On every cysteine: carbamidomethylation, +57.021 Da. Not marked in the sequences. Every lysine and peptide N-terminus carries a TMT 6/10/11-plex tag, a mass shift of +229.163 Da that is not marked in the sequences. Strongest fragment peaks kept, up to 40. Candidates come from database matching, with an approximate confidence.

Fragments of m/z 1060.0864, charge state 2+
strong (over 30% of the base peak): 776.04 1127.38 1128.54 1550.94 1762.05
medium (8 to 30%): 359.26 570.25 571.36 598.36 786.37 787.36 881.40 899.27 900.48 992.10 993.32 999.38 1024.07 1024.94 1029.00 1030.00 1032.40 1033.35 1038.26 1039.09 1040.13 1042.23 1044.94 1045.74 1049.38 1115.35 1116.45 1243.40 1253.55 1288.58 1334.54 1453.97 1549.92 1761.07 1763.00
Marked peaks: {"b1": 359.26, "b3": 570.25, "b3 M+1": 571.36, "y6": 598.36, "y8": 786.37, "y9-H2O or y17++": 881.40, "y9": 899.27, "y11": 1127.38, "y15": 1549.92, "y17": 1761.07}
Putative peptide: EPNPPIDEVISTPGVVAR, 90%
Chemical formula: C91[13C]4H156N23[15N]O30
Matched intensity: 21%

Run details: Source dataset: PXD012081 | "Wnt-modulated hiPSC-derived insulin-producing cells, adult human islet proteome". Sample organism: Homo sapiens. Conditions of this sample: run type: fraction series; material: hiPSC-derived pancreatic endocrine cells and adult pancreatic islets (mixed in TMT pool); extract: basic pH reversed-phase peptide fraction. Cleavage enzyme: trypsin. Mass spectrometer Orbitrap Fusion, fragmentation CID. Fragment masses are of low resolution, good to about 0.5 m/z.